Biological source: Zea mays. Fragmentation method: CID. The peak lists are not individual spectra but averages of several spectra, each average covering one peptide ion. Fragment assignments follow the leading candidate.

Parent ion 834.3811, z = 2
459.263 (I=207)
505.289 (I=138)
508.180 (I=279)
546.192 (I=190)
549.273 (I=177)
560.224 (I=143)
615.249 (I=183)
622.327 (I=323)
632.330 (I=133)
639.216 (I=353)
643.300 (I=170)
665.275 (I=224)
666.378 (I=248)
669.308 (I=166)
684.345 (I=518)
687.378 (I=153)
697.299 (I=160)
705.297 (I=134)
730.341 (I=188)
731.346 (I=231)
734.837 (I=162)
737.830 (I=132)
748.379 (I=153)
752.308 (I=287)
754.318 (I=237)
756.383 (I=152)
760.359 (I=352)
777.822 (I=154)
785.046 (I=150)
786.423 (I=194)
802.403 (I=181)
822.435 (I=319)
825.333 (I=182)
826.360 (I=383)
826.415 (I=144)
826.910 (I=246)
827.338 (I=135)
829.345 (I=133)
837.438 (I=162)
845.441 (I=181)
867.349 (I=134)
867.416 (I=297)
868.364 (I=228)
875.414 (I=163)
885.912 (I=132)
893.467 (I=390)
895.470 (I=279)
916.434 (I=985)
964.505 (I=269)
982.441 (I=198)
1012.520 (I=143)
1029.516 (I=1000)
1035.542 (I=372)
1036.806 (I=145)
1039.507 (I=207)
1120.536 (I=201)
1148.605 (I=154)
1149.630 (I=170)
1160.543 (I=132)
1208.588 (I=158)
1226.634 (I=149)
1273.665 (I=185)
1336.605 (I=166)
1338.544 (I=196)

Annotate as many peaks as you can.
y5 = 459.263, y7 = 687.378, y8 = 802.403, y9 = 916.434, y10 = 1029.516, y11 = 1160.543, y12 = 1273.665, b4 = 508.180, b5 = 639.216, b6 = 752.308, y10-NH3 = 1012.520, p-H2O++ = 825.333

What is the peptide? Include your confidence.
* M(ox)SC(cam)LMINDLDAGVGR - 98%

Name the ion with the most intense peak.
At m/z 1029.516 the ion is y10, which denotes the last 10 residues (INDLDAGVGR), charge 1+.

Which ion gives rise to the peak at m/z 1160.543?
m/z 1160.543 corresponds to y11, i.e. the last 11 residues (MINDLDAGVGR), charge 1+.

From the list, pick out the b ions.
b4, b5 and b6.

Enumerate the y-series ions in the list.
y5, y7, y8, y9, y10, y11 and y12.